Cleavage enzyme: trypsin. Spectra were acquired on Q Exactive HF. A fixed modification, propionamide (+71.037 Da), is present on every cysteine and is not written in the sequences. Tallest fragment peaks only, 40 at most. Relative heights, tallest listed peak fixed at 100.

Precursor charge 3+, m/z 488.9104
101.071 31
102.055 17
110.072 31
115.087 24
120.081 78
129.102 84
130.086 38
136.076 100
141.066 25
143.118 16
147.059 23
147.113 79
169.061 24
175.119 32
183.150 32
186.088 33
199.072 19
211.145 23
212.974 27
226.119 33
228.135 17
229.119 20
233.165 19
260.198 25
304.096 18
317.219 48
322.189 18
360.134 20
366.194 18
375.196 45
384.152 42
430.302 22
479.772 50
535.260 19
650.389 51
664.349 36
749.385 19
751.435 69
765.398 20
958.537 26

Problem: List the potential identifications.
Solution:
  ANCEPQTYGIGLK: 99%

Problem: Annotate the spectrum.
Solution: {"101.071": "immonium Q", "102.055": "immonium E", "129.102": "y1-18", "130.086": "y1-17", "136.076": "immonium Y", "147.113": "y1", "169.061": "b2-17", "186.088": "b2", "226.119": "int. PQ", "228.135": "int. GIG", "260.198": "y2", "304.096": "int. CE", "317.219": "y3", "360.134": "b3", "430.302": "y4", "479.772": "y9-18^2", "650.389": "y6", "751.435": "y7", "958.537": "y9-18"}

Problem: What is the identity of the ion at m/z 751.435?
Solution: That's y7 at m/z 751.435, in other words the last 7 residues (TYGIGLK), charge 1+.

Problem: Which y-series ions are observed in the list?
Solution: y1, y2, y3, y4, y6 and y7.

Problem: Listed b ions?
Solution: b2 and b3.

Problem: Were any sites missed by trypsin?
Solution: Zero missed sites.